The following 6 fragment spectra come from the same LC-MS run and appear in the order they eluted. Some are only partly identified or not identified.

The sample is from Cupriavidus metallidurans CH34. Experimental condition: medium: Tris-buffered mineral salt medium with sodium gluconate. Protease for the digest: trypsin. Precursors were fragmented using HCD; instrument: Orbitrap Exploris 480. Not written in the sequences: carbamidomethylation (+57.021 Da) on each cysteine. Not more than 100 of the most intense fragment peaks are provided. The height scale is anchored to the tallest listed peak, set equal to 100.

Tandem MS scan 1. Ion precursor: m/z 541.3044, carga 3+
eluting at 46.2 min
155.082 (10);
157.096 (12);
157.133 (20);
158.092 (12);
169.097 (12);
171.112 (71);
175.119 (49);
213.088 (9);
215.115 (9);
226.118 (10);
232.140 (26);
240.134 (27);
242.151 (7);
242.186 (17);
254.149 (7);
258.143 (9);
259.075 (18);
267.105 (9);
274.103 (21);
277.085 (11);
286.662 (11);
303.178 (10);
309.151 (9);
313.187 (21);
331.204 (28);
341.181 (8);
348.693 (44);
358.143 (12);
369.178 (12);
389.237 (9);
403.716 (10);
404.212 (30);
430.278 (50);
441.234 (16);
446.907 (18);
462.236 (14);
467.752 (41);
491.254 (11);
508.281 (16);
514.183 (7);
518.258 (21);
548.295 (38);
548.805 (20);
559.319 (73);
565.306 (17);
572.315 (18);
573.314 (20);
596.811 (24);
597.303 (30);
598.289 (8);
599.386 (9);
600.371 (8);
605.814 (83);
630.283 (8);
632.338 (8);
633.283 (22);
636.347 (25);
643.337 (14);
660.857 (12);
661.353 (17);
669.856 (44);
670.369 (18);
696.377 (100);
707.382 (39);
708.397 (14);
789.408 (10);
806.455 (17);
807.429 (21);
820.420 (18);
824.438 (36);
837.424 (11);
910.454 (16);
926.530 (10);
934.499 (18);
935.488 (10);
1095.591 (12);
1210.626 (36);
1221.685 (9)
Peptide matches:
1) KIGDLPPAERDAALR, 40%
2) other, 60%
Explained peaks:
158.092	y1-NH3
175.119	y1
242.186	b2
430.278	y4
491.254	y9-NH3++
548.295	y10++
632.338	b12++
1095.591	y10

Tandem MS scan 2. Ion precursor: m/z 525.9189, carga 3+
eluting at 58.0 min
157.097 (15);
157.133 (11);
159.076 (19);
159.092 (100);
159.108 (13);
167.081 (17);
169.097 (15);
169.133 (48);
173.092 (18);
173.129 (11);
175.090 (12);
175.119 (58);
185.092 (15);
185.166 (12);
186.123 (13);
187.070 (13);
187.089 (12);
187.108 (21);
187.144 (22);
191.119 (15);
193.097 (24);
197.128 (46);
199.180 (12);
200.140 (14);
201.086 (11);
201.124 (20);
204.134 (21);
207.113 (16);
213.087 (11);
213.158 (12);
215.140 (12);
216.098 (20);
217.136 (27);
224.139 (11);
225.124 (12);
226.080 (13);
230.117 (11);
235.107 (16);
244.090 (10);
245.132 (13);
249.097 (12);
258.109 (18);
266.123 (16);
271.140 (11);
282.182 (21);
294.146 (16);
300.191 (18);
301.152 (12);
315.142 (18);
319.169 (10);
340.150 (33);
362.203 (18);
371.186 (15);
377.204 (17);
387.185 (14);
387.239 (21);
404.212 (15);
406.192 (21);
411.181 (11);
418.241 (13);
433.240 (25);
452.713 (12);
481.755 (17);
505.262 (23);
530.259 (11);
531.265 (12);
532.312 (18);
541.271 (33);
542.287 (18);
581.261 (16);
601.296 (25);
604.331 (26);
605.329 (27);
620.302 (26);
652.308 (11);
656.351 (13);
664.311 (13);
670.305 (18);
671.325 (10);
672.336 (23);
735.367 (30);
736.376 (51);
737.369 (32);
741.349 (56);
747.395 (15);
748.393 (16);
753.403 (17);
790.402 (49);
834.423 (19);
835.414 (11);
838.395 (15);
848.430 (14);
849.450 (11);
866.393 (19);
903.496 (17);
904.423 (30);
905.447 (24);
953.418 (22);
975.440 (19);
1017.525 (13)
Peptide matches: not identified

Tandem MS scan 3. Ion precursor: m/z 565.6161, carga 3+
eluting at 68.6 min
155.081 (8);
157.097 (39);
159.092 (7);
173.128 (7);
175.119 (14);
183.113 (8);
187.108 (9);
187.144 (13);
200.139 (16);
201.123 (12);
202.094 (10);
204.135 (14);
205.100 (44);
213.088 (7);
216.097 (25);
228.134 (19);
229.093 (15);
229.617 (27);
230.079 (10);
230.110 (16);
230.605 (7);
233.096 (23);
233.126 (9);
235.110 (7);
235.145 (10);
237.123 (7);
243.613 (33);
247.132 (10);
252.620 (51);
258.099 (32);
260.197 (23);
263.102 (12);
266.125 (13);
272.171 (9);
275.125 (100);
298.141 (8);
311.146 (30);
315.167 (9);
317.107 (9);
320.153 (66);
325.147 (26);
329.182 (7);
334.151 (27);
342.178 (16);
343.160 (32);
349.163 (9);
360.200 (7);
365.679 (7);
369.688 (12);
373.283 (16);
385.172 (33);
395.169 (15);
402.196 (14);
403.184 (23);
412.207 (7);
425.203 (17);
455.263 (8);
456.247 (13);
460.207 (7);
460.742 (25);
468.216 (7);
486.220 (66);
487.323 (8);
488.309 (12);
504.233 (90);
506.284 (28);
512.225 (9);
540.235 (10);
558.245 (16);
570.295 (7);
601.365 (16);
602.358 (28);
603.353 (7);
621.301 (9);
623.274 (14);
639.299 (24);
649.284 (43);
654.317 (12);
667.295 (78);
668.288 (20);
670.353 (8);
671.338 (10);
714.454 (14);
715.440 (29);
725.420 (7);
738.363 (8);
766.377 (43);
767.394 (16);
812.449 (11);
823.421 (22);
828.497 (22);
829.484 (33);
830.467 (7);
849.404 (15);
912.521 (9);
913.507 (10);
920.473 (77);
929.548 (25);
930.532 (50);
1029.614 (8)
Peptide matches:
1) TMIGSDGIPGPYPHPR, 75%
2) other, 25%
Explained peaks:
175.119	y1
205.100	a2
233.096	b2
272.171	y2
460.742	y8++
506.284	y4
823.421	y7
920.473	y8

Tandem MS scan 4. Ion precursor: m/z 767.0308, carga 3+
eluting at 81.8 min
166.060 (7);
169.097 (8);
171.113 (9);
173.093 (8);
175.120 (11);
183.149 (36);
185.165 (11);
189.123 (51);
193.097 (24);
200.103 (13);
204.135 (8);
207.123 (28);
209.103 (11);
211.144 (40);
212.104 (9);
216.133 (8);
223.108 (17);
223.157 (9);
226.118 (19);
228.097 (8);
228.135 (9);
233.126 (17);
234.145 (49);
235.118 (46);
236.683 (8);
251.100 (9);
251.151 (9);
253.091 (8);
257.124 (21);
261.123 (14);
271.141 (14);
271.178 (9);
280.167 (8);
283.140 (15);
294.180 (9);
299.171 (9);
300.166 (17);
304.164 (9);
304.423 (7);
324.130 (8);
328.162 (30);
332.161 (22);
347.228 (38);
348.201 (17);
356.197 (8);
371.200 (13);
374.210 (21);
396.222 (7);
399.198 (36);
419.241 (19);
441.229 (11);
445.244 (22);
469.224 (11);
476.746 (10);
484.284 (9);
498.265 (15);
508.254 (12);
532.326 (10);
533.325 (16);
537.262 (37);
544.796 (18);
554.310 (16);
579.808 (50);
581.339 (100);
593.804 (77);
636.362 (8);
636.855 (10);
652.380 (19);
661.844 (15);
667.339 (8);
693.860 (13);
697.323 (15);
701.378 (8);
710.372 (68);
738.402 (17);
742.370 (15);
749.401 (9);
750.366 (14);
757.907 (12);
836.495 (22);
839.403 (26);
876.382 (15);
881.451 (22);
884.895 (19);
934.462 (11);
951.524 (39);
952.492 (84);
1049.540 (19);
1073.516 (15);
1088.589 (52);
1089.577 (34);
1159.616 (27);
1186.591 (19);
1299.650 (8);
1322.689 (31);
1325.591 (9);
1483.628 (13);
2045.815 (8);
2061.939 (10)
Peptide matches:
1) GAAGAAVQCM(ox)NVHIGADEATGLVA, 90%
Monoisotopic mass: 2298.0733 Da
Mass error: -1.2 ppm
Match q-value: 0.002
Protein match: N-acetyl-gamma-glutamyl-phosphate reductase (argC1, Q1LS42)
Explained peaks:
171.113	y2-H2O
189.123	y2
200.103	b3
257.124	b4
300.166	a5
328.162	b5
399.198	b6
498.265	b7
876.382	b18-NH3++
884.895	b18++

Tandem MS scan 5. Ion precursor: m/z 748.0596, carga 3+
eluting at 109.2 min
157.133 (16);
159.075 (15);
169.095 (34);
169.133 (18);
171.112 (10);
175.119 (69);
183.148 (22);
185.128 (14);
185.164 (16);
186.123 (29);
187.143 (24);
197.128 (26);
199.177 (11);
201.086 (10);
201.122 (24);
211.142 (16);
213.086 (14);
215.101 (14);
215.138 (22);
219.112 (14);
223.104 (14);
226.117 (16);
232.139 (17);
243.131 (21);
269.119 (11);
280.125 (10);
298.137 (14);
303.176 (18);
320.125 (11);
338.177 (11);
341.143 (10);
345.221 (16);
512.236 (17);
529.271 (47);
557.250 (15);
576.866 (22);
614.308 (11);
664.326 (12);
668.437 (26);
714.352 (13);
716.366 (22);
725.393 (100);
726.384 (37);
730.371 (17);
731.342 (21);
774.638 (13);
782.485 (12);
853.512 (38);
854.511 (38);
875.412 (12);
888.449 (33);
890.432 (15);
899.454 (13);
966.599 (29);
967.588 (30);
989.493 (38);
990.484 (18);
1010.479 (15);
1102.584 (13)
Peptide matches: unassigned

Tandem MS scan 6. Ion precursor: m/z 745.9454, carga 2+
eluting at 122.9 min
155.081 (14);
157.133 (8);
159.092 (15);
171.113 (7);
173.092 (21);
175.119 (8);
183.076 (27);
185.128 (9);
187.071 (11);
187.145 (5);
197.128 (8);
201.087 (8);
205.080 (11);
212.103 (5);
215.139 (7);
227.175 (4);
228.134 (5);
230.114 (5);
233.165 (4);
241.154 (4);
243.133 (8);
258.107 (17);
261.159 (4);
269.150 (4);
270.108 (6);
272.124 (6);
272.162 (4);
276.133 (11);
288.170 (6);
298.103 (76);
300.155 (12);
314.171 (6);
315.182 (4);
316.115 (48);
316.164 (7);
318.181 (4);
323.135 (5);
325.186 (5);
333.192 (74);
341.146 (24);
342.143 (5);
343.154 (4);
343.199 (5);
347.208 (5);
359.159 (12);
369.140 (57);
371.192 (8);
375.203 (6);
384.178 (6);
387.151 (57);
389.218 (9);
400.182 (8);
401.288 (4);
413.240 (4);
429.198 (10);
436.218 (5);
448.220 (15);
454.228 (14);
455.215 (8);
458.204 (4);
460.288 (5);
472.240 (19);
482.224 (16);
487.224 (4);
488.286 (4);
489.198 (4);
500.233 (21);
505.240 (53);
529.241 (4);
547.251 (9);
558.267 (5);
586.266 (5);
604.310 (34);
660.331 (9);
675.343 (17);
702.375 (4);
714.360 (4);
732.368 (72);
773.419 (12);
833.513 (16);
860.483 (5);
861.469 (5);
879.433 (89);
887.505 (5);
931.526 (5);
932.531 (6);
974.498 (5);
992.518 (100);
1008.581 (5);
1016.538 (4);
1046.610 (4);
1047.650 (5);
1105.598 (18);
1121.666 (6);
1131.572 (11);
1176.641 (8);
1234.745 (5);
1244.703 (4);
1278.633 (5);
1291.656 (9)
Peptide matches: no peptide assigned